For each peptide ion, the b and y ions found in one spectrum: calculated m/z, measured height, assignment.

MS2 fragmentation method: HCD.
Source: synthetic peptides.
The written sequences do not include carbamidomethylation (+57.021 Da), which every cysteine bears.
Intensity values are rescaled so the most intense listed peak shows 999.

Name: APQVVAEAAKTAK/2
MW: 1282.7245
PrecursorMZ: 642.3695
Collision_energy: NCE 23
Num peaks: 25
147.113 140 y1+
169.097 170 b2+
218.150 40 y2+
297.156 250 b3+
319.198 180 y3+
396.224 679 b4+
447.293 50 y4+
495.293 589 b5+
518.330 130 y5+
558.325 629 y11++
566.330 240 b6+
569.317 40 b12++
589.367 150 y6+
606.851 979 y12++
695.372 160 b7+
718.409 280 y7+
766.409 140 b8+
789.446 999 y8+
837.446 60 b9+
888.515 939 y9+
965.541 150 b10+
987.583 420 y10+
1066.589 50 b11+
1115.642 310 y11+
1137.626 130 b12+

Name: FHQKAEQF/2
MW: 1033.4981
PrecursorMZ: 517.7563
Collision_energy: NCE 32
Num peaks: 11
166.086 350 y1+
285.135 999 b2+
294.145 140 y2+
371.188 90 b6++
413.193 240 b3+
435.217 220 b7++
444.222 759 y7++
622.320 120 y5+
741.368 120 b6+
750.378 360 y6+
887.437 160 y7+

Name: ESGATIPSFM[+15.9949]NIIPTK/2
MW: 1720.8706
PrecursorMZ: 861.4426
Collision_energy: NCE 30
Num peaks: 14
147.113 40 y1+
248.160 20 y2+
274.103 40 b3+
345.140 60 b4+
345.213 380 y3+
446.188 130 b5+
458.297 70 y4+
559.272 70 b6+
582.310 120 y10++
638.852 10 y11++
685.424 10 y6+
832.460 10 y7+
1163.613 999 y10+
1276.697 60 y11+

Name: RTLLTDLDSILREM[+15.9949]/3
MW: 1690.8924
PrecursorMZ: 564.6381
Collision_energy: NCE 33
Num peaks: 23
166.053 30 y1+
293.190 10 b5++
295.096 20 y2+
339.186 30 y5++
350.703 20 b6++
371.240 110 b3+
407.245 20 b7++
451.197 210 y3+
464.759 10 b8++
484.324 220 b4+
508.275 20 b9++
564.281 999 y4+
585.372 100 b5+
677.365 140 y5+
699.409 60 b12++
700.399 829 b6+
763.930 20 b13++
764.397 220 y6+
813.483 90 b7+
879.424 180 y7+
928.510 160 b8+
1015.542 140 b9+
1128.626 20 b10+

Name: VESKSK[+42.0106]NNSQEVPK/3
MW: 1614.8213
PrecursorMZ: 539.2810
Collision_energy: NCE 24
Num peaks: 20
147.113 10 y1+
229.118 230 b2+
244.166 230 y2+
343.234 20 y3+
465.238 30 b8++
472.277 30 y4+
508.754 20 b9++
572.783 10 b10++
600.335 50 y5+
637.305 70 b11++
650.846 20 y11++
686.839 60 b12++
687.367 60 y6+
694.362 999 y12++
701.383 20 b6+
758.884 420 y13++
801.410 30 y7+
915.453 10 y8+
1144.559 30 b10+
1273.602 10 b11+

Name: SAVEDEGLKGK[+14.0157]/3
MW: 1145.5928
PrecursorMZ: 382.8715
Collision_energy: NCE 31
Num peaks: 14
159.076 889 b2+
161.128 130 y1+
218.150 669 y2+
258.679 120 y5++
323.200 190 y6++
346.245 440 y3+
380.714 230 y7++
445.235 300 y8++
459.329 110 y4+
494.769 220 y9++
516.350 589 y5+
645.393 410 y6+
760.420 999 y7+
889.463 549 y8+

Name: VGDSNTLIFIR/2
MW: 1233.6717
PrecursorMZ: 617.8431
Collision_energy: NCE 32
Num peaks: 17
157.097 230 b2+
175.119 340 y1+
272.124 260 b3+
288.203 160 y2+
359.156 80 b4+
435.271 809 y3+
473.199 50 b5+
548.355 749 y4+
574.247 70 b6+
661.440 709 y5+
687.331 50 b7+
762.487 579 y6+
876.530 549 y7+
963.562 529 y8+
1060.567 50 b10+
1078.589 340 y9+
1135.611 999 y10+

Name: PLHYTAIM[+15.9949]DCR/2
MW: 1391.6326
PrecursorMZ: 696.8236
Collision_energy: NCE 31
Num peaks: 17
175.119 120 y1+
211.144 20 b2+
335.150 859 y2+
348.203 549 b3+
450.177 40 y3+
511.266 130 b4+
591.755 999 y9++
597.212 70 y4+
612.314 60 b5+
648.297 110 y10++
683.351 90 b6+
710.296 120 y5+
781.333 210 y6+
882.381 679 y7+
1045.444 809 y8+
1058.498 90 b9+
1182.503 140 y9+

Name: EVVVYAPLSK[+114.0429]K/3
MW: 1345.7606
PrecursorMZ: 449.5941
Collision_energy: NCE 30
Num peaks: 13
147.113 20 y1+
229.118 200 b2+
328.187 130 b3+
343.713 999 y5++
379.232 90 y6++
389.251 90 y2+
427.255 110 b4+
476.283 350 y3+
589.367 210 y4+
661.356 20 b6+
686.420 779 y5+
757.457 200 y6+
920.520 100 y7+